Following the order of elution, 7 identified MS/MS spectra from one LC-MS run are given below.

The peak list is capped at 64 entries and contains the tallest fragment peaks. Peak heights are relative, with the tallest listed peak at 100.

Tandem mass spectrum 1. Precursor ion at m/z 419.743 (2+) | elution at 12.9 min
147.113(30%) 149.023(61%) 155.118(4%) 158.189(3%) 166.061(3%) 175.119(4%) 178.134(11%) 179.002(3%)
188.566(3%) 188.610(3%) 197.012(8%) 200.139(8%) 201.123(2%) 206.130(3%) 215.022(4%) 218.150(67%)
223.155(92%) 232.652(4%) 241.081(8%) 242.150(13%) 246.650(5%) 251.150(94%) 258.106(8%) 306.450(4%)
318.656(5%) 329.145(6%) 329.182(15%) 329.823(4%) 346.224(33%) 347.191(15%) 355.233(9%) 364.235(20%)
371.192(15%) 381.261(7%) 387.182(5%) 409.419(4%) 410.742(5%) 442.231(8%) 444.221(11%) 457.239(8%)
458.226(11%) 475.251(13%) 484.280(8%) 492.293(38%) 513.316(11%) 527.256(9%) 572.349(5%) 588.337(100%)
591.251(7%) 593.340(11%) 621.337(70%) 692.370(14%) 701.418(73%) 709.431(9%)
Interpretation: HLLQEAK (very strong)
Bonds covered: 6 of 6
Residues whose order the peaks leave open: none
Peak annotations:
- y1, 147.113
- y2-H2O, 200.139
- y2-NH3, 201.123
- y2, 218.150
- a2, 223.155
- internal LQ, 242.150
- b4²⁺, 246.650
- b2, 251.150
- internal QE, 258.106
- internal QEA, 329.145
- y3-H2O, 329.182
- b3-H2O, 346.224
- y3, 347.191
- internal LLQ, 355.233
- b3, 364.235
- internal LQE, 371.192
- p-H2O²⁺, 410.742
- internal LQEA, 442.231
- y4-H2O, 457.239
- y4-NH3, 458.226
- y4, 475.251
- internal LLQE, 484.280
- b4, 492.293
- y5, 588.337
- a5, 593.340
- b5, 621.337
- b6, 692.370
- y6, 701.418

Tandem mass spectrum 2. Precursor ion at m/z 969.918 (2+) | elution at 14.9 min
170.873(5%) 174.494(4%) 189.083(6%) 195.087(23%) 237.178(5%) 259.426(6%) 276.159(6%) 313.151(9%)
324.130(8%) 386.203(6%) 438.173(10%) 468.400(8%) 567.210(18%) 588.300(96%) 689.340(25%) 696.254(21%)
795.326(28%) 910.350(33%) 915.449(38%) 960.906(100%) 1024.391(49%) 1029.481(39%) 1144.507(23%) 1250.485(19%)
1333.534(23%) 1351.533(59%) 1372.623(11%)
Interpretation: HGENEEVDNPETPSQEK (very strong)
Bonds covered: 11 of 16
Residues whose order the peaks leave open: H1-G2, P10-E11, P13-Q15, E16-K17
Peak annotations:
- b2, 195.087
- y2, 276.159
- internal PSQ, 313.151
- b3, 324.130
- y3-H2O, 386.203
- b4, 438.173
- b5, 567.210
- y5, 588.300
- y6, 689.340
- b6, 696.254
- b7, 795.326
- b8, 910.350
- y8, 915.449
- p-H2O²⁺, 960.906
- b9, 1024.391
- y9, 1029.481
- y10, 1144.507
- b11, 1250.485
- b12-H2O, 1333.534
- b12, 1351.533
- y12, 1372.623

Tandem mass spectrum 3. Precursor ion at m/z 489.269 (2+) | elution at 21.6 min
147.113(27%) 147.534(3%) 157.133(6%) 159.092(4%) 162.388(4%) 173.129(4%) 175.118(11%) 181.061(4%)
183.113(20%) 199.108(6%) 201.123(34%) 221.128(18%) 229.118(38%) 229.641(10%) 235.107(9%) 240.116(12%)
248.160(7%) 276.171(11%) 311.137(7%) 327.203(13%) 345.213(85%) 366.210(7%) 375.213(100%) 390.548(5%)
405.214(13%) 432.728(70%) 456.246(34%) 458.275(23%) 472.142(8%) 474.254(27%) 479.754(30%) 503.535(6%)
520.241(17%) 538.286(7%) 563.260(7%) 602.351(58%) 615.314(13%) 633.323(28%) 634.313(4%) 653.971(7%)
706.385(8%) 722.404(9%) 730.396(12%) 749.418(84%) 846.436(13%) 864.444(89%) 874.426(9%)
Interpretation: LDFKEPTK (very strong)
Bonds covered: 7 of 7
Residues whose order the peaks leave open: none
Peak annotations:
- y1, 147.113
- internal PT, 199.108
- a2, 201.123
- b2, 229.118
- y2, 248.160
- internal FK, 276.171
- y3-H2O, 327.203
- y3, 345.213
- y6-H2O²⁺, 366.210
- y6²⁺, 375.213
- internal FKE, 405.214
- y7²⁺, 432.728
- y4-H2O, 456.246
- y4, 474.254
- internal DFKE, 520.241
- y5, 602.351
- b5-H2O, 615.314
- b5, 633.323
- y6, 749.418
- y7-H2O, 846.436
- y7, 864.444

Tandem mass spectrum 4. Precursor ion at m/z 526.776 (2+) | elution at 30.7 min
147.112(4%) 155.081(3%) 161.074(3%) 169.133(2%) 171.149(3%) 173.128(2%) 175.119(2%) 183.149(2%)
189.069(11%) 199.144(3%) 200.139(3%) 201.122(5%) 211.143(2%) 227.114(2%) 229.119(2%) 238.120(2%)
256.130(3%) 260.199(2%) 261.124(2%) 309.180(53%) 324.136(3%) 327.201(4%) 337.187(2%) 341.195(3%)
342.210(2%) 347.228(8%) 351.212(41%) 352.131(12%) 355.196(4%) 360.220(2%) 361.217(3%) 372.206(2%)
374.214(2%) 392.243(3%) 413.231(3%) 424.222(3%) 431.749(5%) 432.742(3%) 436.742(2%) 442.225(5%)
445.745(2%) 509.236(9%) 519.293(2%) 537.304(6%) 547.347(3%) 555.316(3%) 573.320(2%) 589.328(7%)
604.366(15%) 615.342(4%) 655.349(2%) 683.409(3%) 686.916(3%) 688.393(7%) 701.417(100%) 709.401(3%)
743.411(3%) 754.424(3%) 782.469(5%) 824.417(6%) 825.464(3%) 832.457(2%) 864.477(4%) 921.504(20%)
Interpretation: MGYPGTVSIK (very strong)
Bonds covered: 8 of 9
Residues whose order the peaks leave open: T6-V7
Peak annotations:
- y1, 147.112
- internal PG, 155.081
- a2, 161.074
- internal TV-CO, 173.128
- b2, 189.069
- internal TV, 201.122
- internal PGT-H2O, 238.120
- internal PGT, 256.130
- y2, 260.199
- internal YP, 261.124
- a3, 324.136
- y7-H2O²⁺, 342.210
- y3, 347.228
- y7²⁺, 351.212
- b3, 352.131
- internal PGTV, 355.196
- y8²⁺, 432.742
- internal PGTVS, 442.225
- y5, 547.347
- internal PGTVSI, 555.316
- y6, 604.366
- y7-H2O, 683.409
- y7, 701.417
- y8, 864.477
- y9, 921.504

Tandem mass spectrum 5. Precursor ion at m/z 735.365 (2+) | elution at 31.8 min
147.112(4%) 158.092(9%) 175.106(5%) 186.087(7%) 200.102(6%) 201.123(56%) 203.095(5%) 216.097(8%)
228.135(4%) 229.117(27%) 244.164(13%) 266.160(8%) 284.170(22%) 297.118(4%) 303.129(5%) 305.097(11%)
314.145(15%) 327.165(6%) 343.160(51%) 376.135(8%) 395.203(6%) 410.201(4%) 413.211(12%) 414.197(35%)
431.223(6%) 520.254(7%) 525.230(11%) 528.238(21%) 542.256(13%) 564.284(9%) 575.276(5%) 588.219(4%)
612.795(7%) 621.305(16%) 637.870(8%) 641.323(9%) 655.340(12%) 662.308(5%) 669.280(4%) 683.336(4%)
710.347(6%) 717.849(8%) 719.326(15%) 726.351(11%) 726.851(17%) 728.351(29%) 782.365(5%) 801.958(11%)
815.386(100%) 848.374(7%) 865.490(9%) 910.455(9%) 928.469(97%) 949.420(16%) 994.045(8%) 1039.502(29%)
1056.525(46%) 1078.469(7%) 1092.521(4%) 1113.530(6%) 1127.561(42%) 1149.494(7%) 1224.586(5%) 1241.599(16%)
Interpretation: DLNAQLSSIDEHK (very strong)
Bonds covered: 11 of 12
Residues whose order the peaks leave open: D1-L2
Peak annotations:
- y1, 147.112
- internal NA-CO, 158.092
- internal NA, 186.087
- internal AQ, 200.102
- a2, 201.123
- internal LN, 228.135
- b2, 229.117
- y2-H2O, 266.160
- y2, 284.170
- internal NAQ, 314.145
- b3, 343.160
- y3-H2O, 395.203
- y3, 413.211
- b4, 414.197
- y9-NH3²⁺, 520.254
- b5-NH3, 525.230
- y4, 528.238
- b5, 542.256
- y10²⁺, 564.284
- y11-NH3²⁺, 612.795
- y11²⁺, 621.305
- y5, 641.323
- b6, 655.340
- b12²⁺, 662.308
- y6-H2O, 710.347
- p-H2O²⁺, 726.351
- p-NH3²⁺, 726.851
- y6, 728.351
- y7, 815.386
- y8-H2O, 910.455
- y8, 928.469
- b10-H2O, 1039.502
- y9, 1056.525
- y10, 1127.561
- y11-NH3, 1224.586
- y11, 1241.599

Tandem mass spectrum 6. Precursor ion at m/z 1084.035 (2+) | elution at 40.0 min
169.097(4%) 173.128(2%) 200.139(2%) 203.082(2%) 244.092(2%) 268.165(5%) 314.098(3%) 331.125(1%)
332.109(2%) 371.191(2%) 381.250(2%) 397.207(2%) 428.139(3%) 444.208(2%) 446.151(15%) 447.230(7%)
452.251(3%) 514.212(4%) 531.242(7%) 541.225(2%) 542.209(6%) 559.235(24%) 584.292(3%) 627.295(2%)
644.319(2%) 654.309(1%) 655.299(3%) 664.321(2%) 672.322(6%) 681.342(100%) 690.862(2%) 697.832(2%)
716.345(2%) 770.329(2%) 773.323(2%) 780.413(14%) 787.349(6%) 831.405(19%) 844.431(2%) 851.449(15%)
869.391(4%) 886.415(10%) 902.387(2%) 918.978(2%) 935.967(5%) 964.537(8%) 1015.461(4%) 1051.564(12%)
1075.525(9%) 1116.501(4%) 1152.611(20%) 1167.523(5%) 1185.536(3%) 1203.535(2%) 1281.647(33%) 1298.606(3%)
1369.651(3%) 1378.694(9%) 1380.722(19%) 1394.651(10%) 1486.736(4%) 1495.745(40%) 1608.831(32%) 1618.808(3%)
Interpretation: DSENIIDVETSLAVPHGGGTR (very strong)
Bonds covered: 14 of 20
Residues whose order the peaks leave open: D1-E3, G17-R21
Peak annotations:
- internal EN, 244.092
- internal AVP, 268.165
- b3-H2O, 314.098
- internal SEN, 331.125
- b3, 332.109
- internal LAVP, 381.250
- b4-H2O, 428.139
- internal SENI, 444.208
- b4, 446.151
- y5, 447.230
- a5, 531.242
- b5-H2O, 541.225
- b5-NH3, 542.209
- b5, 559.235
- y6, 584.292
- b6-H2O, 654.309
- b6-NH3, 655.299
- y7-NH3, 664.321
- b6, 672.322
- y7, 681.342
- y14²⁺, 690.862
- b7-NH3, 770.329
- y8, 780.413
- b7, 787.349
- y9, 851.449
- b8-NH3, 869.391
- b8, 886.415
- y10, 964.537
- b9, 1015.461
- y11, 1051.564
- p-NH3²⁺, 1075.525
- b10, 1116.501
- y12, 1152.611
- b11-H2O, 1185.536
- b11, 1203.535
- y13, 1281.647
- b12-H2O, 1298.606
- b13-H2O, 1369.651
- y14, 1380.722
- b14, 1486.736
- y15, 1495.745
- y16, 1608.831

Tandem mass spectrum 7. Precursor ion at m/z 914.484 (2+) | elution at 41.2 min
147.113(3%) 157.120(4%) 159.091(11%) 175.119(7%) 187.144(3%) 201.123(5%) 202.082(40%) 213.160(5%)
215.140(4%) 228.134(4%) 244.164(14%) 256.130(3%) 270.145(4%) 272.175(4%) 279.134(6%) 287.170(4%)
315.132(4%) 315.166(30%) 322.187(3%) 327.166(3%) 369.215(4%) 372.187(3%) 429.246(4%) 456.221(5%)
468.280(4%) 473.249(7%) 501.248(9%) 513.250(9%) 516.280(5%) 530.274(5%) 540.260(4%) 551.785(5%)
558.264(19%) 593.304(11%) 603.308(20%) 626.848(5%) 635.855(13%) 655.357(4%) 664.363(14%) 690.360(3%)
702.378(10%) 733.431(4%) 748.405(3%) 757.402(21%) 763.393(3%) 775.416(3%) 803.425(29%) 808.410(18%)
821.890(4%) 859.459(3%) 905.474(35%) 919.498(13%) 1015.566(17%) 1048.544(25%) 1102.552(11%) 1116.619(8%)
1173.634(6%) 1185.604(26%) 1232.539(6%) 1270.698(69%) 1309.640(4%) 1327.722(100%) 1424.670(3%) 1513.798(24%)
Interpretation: VLSETLHEADVQAIFR (very strong)
Bonds covered: 7 of 15
Residues whose order the peaks leave open: V1-L2, S3-L6, A9-D10, V11-I14
Peak annotations:
- y1, 175.119
- b2, 213.160
- y2, 322.187
- y10²⁺, 593.304
- y6, 733.431
- y14²⁺, 808.410
- p-H2O²⁺, 905.474
- y8, 919.498
- y9, 1048.544
- y10, 1185.604

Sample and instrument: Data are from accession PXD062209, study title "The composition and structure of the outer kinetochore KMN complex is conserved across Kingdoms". Origin (species): Arabidopsis thaliana. Affinity purification coupled to mass spectrometry in Arabidopsis cell suspension cultures was used to define the composition of the outer kinetochore KMN complex in plants. DSN1, CSM1 (N- and C-terminal GSrhino fusions) and KNL1 (N-terminal fusion) served as baits, each purified in triplicate. Interactors were filtered against a large control AP-MS dataset of non-related baits. Arabidopsis cell cultures expressing GSrhino-tagged baits; GSrhino affinity pull-down, on-bead tryptic digestion; LC-MS/MS on Q Exactive; NSAF-based filtering against a control AP-MS dataset. The sample was digested using trypsin. Tandem mass spectra were obtained on Q Exactive.